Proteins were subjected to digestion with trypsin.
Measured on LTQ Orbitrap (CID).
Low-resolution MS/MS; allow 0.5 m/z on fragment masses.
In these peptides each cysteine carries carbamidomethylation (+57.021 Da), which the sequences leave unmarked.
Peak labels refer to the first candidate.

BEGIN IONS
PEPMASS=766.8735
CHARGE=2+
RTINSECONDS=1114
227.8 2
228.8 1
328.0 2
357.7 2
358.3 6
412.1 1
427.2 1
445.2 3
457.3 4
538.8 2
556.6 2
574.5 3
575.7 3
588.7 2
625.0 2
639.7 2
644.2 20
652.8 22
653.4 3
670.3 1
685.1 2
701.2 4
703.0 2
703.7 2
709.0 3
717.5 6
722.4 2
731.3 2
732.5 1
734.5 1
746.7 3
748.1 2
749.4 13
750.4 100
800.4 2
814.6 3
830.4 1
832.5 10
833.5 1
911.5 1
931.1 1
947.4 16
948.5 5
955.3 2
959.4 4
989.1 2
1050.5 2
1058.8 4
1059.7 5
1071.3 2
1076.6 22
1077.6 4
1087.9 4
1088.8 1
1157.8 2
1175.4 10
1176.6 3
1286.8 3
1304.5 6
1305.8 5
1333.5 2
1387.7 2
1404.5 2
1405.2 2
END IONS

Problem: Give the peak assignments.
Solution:
* 445.2 = y4
* 574.5 = y5
* 832.5 = y7
* 947.4 = y8
* 1076.6 = y9
* 1175.4 = y10
* 1304.5 = y11
* 652.8 = y11(2+)
* 717.5 = y12(2+)
* 358.3 = b3
* 457.3 = b4
* 701.2 = b6
* 959.4 = b8
* 644.2 = y11-H2O(2+) or y11-NH3(2+)
* 833.5 = y7 13C
* 948.5 = y8 13C
* 1077.6 = y9 13C

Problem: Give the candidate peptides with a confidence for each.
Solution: VEEVEDEEEVKAK
Estimated probability: 0.99

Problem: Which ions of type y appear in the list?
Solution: y4, y5, y7, y8, y9, y10, y11 and y12.